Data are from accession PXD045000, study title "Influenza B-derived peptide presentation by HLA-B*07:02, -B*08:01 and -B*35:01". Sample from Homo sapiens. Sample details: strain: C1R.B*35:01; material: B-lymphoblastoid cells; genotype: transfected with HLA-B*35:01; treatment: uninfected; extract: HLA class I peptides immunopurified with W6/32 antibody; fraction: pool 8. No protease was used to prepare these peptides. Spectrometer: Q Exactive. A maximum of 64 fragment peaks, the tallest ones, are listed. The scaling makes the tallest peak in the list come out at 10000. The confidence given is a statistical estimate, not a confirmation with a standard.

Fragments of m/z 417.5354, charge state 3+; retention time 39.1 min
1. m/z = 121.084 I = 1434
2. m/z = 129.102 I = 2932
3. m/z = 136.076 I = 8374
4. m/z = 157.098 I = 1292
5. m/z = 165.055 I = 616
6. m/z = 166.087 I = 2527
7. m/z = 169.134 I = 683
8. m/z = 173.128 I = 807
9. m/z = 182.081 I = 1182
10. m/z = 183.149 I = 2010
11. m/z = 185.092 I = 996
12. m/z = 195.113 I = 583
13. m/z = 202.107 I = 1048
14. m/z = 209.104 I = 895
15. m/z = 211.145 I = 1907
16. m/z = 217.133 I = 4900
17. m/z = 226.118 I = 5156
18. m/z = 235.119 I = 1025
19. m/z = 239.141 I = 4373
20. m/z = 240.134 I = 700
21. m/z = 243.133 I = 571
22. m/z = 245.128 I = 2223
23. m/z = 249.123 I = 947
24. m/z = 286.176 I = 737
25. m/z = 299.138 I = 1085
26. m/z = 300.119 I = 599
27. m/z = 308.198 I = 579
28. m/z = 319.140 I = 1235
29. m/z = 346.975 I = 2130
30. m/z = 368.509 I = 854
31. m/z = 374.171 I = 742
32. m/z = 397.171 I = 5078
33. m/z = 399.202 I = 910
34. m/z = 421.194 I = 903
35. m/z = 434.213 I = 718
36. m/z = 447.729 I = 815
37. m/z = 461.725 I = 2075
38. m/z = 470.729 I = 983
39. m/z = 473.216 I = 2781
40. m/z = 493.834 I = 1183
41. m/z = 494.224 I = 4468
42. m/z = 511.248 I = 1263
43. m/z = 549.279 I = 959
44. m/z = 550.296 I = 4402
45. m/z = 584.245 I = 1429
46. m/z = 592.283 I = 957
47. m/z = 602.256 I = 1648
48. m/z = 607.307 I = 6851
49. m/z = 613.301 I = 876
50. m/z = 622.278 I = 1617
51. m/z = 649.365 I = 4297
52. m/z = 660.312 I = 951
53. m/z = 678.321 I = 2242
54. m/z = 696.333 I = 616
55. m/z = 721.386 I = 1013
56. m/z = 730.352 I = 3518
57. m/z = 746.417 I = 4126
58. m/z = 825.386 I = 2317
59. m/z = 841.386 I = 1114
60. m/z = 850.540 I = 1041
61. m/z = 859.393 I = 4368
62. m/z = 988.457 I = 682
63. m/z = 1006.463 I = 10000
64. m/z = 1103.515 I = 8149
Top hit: FPFEKEGPHY
Estimated confidence: 0.99
Modifications: none
Intensity explained: 39%
Backbone bonds with an ion: 8 of 9
Protein match: Large ribosomal subunit protein mL40 (MRPL40, Q9NQ50)
Neutral mass: 1249.584 Da
Stretches of unproven order: G7-P8
Marked peaks: 136.076 (Y immonium); 182.081 (y1); 217.133 (a2); 245.128 (b2); 319.140 (y2); 368.509 (y9³⁺); 374.171 (int PFE); 421.194 (y7-H2O²⁺); 473.216 (y4); 584.245 (y5-H2O); 602.256 (y5); 730.352 (y6); 841.386 (y7-H2O); 859.393 (y7); 988.457 (y8-H2O); 1006.463 (y8); 1103.515 (y9)